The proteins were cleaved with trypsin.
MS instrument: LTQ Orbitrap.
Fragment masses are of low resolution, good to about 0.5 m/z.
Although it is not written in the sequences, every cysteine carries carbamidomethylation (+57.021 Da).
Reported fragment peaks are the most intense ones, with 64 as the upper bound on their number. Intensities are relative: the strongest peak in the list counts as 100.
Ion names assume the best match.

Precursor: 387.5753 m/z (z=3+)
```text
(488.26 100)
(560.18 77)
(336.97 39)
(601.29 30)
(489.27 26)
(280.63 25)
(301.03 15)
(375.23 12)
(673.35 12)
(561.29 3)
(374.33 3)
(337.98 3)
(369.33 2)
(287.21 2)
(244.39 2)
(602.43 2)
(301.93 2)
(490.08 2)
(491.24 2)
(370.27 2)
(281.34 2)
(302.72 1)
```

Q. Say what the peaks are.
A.
  374.33 y_3
  560.18 y_5
  280.63 y_5++
  673.35 y_6
  375.23 b_3
  488.26 b_4
  601.29 b_5
  301.03 b_5++
  336.97 b_6++
  287.21 b_2-NH3
  561.29 y_5 isotope
  602.43 b_5 isotope

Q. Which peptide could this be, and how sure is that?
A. RFALLADNLK
Estimated probability: 0.99

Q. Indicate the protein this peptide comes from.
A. Peroxiredoxin-2C (PRXIIC, Q9FR35), residues 129 to 138.

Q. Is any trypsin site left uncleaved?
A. 1 altogether: after R1.

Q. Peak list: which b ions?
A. b3, b4, b5 and b6.